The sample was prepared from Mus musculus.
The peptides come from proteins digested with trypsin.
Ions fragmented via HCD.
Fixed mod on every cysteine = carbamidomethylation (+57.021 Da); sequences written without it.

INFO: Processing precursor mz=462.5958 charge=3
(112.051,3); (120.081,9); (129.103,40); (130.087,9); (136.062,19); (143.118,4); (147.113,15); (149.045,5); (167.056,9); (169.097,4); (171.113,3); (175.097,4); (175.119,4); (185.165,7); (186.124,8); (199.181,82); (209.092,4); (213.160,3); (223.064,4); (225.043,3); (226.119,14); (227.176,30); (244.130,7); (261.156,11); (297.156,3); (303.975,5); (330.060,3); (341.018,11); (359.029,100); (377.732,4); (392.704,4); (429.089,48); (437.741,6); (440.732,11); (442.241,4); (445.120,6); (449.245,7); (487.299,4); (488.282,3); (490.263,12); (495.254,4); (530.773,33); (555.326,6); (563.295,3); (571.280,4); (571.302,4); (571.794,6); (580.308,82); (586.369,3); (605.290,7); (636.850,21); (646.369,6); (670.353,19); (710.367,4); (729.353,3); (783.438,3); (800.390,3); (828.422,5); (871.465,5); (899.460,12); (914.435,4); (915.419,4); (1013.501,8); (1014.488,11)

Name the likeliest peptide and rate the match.
1. LLVADRIN[Deamidated]GTANK (very high)

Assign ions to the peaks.
y1-18 129.103, y1-17 130.087, int(VA-28) 143.118, y1 147.113, int(VA) 171.113, int(LV-28) 185.165, a2 199.181, int(LV) 213.160, b2 227.176, y2-17 244.130, y2 261.156, y8^2 437.741, int(VADR) 442.241, y5 490.263, y9^2 495.254, y10^2 530.773, y11-18^2 571.302, y11-17^2 571.794, y11^2 580.308, y6 605.290, y12^2 636.850

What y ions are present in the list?
y1, y2, y5, y6, y8, y9, y10, y11 and y12.

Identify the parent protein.
CUGBP, Elav-like family member 2 (Celf2, A0AAA9WVX7), residues 19 to 31.